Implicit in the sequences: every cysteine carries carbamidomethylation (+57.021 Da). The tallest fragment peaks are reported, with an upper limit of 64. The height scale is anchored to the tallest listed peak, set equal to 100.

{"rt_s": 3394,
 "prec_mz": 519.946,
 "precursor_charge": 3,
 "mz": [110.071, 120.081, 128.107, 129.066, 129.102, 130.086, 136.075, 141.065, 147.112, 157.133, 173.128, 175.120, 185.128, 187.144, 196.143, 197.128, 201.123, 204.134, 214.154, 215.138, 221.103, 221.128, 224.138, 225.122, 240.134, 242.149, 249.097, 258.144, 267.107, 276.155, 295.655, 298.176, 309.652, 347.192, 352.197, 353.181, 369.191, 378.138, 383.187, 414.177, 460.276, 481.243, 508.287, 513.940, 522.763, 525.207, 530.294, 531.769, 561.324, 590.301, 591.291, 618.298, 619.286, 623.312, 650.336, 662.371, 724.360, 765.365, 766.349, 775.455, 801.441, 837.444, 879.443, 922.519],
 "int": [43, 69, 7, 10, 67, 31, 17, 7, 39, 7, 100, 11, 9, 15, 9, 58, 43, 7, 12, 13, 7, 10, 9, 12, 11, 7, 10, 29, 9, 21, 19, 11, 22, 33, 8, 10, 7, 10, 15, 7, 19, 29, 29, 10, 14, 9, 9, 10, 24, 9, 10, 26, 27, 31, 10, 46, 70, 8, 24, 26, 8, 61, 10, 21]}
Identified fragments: [(147.112, "y1 +K"), (276.155, "y2 +E"), (347.192, "y3 +A"), (460.276, "y4 +L"), (561.324, "y5 +T"), (662.371, "y6 +T"), (775.455, "y7 +L"), (922.519, "y8 +F"), (530.294, "y9++ +H"), (242.149, "b2 +QL"), (129.102, "y1-H2O"), (130.086, "y1-NH3"), (258.144, "y2-H2O"), (650.336, "y11-NH3++"), (224.138, "b2-H2O"), (225.122, "b2-NH3"), (352.197, "b3-H2O"), (353.181, "b3-NH3"), (481.243, "b4-H2O"), (618.298, "b5-H2O"), (619.286, "b5-NH3"), (309.652, "b5-H2O++"), (765.365, "b6-H2O"), (766.349, "b6-NH3"), (383.187, "b6-H2O++"), (214.154, "a2"), (513.940, "precursor-H2O+++"), (157.133, "internal-LA-CO"), (185.128, "internal-LA"), (187.144, "internal-LT-CO"), (197.128, "internal-LT-H2O"), (215.138, "internal-LT"), (249.097, "internal-EH-H2O"), (267.107, "internal-EH"), (414.177, "internal-EHF"), (110.071, "immonium H"), (120.081, "immonium F")]
ID: QLQEHFLTTLAEK, probability 0.99
Modifications: none | Formula: C70H112N18O22 | Theoretical neutral mass: 1556.8199 Da | Explained intensity: 60% | Bond coverage: 10 of 12 | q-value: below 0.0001 | From protein: Esterase family protein (IGS65_001445, A0AAX1K348) | Position in protein: 180-192 | Species: Streptococcus mutans | Order not fixed by the main ion series: Q1-L2, Q3-E4

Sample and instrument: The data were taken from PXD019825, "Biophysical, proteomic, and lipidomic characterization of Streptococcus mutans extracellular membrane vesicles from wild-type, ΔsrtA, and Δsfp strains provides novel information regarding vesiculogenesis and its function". Species sampled: Streptococcus mutans serotype C. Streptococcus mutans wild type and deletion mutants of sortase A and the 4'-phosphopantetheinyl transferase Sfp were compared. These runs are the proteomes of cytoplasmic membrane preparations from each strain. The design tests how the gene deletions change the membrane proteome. Conditions of this sample: material: cytoplasmic membrane; medium: Terleckyj defined medium; genotype: srtA deletion. The sample was digested using trypsin. MS/MS acquired on Q Exactive HF.